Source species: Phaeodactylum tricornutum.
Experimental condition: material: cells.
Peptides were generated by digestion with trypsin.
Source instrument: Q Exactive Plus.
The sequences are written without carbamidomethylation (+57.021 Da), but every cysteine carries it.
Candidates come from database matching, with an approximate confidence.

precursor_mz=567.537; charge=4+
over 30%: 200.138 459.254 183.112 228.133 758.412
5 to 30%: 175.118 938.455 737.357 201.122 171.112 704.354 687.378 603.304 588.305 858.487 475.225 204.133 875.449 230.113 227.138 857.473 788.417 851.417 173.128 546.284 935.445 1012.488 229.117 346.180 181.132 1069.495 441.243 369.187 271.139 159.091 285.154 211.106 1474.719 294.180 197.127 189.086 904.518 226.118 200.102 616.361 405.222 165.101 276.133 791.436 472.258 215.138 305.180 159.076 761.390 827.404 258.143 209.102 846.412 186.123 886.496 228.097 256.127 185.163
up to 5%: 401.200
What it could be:
* NLGITSAHPGLHMSFTGSPGTGK (99%)
Cleavages seen: 13 of 22; Protein: Rubisco expression protein (cbbX, A0A6B9XT36); Protein positions: 53-75; Species: Phaeodactylum tricornutum
Matched peaks:
SA internal: 159.076
LG internal: 171.112
y2-H2O: 186.123
TS internal: 189.086
IT-H2O internal: 197.127
a2: 200.138
y2: 204.133
AH internal: 209.102
b2-NH3: 211.106
IT internal: 215.138
b2: 228.133
PGT internal: 256.127
b3: 285.154
y3: 305.180
HPGL internal: 405.222
y5-H2O: 441.243
y5: 459.254
y6: 546.284
y7: 603.304
y8: 704.354
y15²⁺: 737.357
y9: 851.417
y19²⁺: 935.445
y10: 938.455
y11: 1069.495